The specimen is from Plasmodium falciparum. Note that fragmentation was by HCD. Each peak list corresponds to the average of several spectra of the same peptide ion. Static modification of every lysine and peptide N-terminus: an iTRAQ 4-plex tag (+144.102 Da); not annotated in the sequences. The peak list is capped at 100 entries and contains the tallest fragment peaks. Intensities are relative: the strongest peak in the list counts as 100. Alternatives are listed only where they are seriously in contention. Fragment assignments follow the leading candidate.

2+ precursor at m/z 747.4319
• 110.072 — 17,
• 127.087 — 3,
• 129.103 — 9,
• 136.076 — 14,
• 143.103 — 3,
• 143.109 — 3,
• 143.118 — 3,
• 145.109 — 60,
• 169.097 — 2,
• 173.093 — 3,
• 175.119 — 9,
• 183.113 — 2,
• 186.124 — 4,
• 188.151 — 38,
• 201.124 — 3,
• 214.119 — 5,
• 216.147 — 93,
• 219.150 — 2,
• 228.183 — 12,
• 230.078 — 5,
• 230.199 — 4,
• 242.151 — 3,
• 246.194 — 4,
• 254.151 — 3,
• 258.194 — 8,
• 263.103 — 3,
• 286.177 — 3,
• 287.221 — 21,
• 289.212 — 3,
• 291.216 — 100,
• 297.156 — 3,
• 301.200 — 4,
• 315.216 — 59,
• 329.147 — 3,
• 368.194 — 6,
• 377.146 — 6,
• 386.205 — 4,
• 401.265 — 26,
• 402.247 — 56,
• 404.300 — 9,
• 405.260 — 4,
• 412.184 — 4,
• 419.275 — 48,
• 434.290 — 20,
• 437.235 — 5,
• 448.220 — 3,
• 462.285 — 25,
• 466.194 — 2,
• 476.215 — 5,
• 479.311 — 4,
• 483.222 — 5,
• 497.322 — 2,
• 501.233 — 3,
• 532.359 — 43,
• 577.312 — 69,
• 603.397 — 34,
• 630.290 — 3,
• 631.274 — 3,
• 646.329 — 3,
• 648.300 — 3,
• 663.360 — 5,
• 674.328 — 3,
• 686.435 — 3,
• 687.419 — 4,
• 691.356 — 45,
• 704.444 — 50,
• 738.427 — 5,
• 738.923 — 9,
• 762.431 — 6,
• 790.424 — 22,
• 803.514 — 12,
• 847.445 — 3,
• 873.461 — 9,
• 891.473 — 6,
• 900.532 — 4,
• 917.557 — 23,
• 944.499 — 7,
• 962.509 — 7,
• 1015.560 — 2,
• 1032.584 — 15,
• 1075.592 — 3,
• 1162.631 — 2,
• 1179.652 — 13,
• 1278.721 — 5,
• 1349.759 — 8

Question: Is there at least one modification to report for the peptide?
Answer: No reportable modification.

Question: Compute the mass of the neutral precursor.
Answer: A neutral mass of 1492.849 Da follows from (m/z − 1.00728) × 2.

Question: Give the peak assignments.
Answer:
cleaved tag	145.11
int. TA	173.09
int. VT-H2O	183.11
int. NV-CO	186.12
a(1)	188.15
int. VT	201.12
int. NV	214.12
b(1)	216.15
int. DN	230.08
int. IQ	242.15
int. FD	263.10
int. TAI	286.18
a(2)	287.22
y(1)	291.22
b(2)	315.22
int. DNV	329.15
int. FDN	377.15
int. NVTA	386.21
y(2)-H2O	401.27
y(2)	419.28
a(3)	434.29
b(3)	462.29
int. VFDN	476.22
y(3)	532.36
b(4)	577.31
y(4)	603.40
a(5)	663.36
b(5)-NH3	674.33
y(5)-H2O	686.44
y(5)-NH3	687.42
b(5)	691.36
y(5)	704.44
precursor-H2O 2+	738.43
precursor-NH3 2+	738.92
a(6)	762.43
b(6)	790.42
y(6)	803.51
b(7)-H2O	873.46
b(7)	891.47
y(7)-NH3	900.53
y(7)	917.56
b(8)-H2O	944.50
b(8)	962.51
y(8)-NH3	1015.56
y(8)	1032.58
b(9)	1075.59
y(9)-NH3	1162.63
y(9)	1179.65
y(10)	1278.72

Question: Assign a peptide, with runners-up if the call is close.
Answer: AVFDNVTAIQK
Estimated confidence: high, 99%

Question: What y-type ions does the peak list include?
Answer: y1, y2, y3, y4, y5, y6, y7, y8, y9 and y10.